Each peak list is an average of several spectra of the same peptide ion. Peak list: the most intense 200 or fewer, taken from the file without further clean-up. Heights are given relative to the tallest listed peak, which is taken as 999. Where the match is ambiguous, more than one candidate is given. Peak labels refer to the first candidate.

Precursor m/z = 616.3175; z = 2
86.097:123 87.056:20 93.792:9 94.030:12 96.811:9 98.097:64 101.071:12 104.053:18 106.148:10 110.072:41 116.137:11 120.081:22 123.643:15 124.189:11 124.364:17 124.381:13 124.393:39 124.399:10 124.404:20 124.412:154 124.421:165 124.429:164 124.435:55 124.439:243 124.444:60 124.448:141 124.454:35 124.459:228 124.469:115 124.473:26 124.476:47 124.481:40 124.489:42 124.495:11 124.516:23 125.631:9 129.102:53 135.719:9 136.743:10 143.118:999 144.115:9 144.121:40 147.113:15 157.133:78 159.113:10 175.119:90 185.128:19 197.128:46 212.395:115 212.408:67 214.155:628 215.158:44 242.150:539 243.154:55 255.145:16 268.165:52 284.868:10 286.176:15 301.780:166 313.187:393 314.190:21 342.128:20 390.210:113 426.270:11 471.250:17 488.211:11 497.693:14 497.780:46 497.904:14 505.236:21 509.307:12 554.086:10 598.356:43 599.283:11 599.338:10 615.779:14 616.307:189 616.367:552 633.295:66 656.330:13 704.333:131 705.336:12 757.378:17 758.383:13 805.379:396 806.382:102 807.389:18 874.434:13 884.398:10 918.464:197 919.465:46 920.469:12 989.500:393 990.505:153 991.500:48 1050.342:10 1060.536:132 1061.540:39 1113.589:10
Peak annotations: {"175.119": "y1", "390.210": "y3", "505.236": "y4", "633.295": "y5", "704.333": "y6", "805.379": "y7", "918.464": "y8", "989.500": "y9", "1060.536": "y10", "599.338": "b6", "488.211": "y4-NH3", "286.176": "a3", "86.097": "L/I immonium", "101.071": "Q immonium", "705.336": "y6 isotope", "806.382": "y7 isotope", "807.389": "y7 2nd isotope", "919.465": "y8 isotope", "920.469": "y8 2nd isotope", "990.505": "y9 isotope", "991.500": "y9 2nd isotope", "1061.540": "y10 isotope"}
Interpretation: [Carboxymethyl]-LAAITAQDSQR (confidence 0.99)
Modifications: carboxymethylation on the N-terminus; Chemical formula: C50H86N16O20; Intensity explained: 25%; Backbone bonds with an ion: 9 of 10; Taxon: Escherichia coli; Order not shown by the fragments: S9-Q10

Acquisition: Taxon: Escherichia coli. Precursor fragmentation: HCD.